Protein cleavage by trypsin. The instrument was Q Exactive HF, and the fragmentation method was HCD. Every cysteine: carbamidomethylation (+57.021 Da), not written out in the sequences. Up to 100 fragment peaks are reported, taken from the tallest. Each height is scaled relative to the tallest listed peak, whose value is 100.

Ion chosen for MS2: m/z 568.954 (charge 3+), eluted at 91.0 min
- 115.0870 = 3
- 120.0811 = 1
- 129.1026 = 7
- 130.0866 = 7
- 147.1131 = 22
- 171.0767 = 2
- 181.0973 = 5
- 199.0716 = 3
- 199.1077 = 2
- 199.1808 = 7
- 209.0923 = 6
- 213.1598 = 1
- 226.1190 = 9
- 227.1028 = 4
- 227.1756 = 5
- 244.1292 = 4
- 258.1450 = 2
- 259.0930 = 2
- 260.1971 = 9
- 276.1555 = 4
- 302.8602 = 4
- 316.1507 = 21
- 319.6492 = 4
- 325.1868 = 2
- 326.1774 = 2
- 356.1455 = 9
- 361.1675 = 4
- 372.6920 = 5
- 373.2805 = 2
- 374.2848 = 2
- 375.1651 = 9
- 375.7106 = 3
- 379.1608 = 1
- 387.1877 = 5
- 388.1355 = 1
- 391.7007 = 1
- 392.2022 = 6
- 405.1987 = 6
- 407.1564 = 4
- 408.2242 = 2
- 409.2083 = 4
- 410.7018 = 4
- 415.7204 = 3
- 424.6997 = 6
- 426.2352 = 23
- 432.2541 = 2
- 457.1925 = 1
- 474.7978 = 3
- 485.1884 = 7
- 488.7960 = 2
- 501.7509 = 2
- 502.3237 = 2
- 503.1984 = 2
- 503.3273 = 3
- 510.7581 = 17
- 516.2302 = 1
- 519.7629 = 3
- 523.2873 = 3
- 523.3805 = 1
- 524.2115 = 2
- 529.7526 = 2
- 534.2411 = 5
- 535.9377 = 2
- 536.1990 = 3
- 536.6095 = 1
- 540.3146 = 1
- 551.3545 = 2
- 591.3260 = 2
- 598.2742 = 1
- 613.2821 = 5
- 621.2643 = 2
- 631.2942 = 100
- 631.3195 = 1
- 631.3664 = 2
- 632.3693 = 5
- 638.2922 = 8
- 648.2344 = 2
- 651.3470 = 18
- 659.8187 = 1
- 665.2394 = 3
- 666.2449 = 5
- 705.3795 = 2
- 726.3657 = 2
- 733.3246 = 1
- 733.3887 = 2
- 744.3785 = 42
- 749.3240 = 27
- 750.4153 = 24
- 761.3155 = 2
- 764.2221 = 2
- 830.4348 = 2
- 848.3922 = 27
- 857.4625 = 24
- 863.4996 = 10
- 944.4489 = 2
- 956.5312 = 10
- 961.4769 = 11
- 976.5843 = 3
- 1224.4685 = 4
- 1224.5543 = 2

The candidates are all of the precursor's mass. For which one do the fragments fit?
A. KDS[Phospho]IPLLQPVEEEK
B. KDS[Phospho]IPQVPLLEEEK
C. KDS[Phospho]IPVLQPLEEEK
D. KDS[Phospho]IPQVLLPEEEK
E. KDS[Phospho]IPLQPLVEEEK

Choose D, KDS[Phospho]IPQVLLPEEEK.

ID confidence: very strong, 99%
Annotation:
y1-18: 129.1026
y1-17: 130.0866
y1: 147.1131
int LL-28: 199.1808
int VL: 213.1598
b2-18: 226.1190
b2-17: 227.1028
int LL: 227.1756
b2: 244.1292
y2-18: 258.1450
int EE: 259.0930
y2: 276.1555
y5^2: 316.1507
int PQV: 325.1868
b6-98^2: 326.1774
int PEE: 356.1455
y6^2: 372.6920
b6^2: 375.1651
b7-98^2: 375.7106
y3-18: 387.1877
int EEE: 388.1355
y3: 405.1987
b7^2: 424.6997
b4-98: 426.2352
b8-98^2: 432.2541
int PEEE: 485.1884
b9-98^2: 488.7960
y4-18: 516.2302
b5-98: 523.2873
b4: 524.2115
y4: 534.2411
int PQVLL: 551.3545
y10^2: 591.3260
y5-18: 613.2821
b5: 621.2643
y5: 631.2942
b6-98: 651.3470
y6-18: 726.3657
y6: 744.3785
b6: 749.3240
b7-98: 750.4153
b7: 848.3922
y7: 857.4625
b8-98: 863.4996
b8-17: 944.4489
y8: 956.5312
b8: 961.4769
b9-98: 976.5843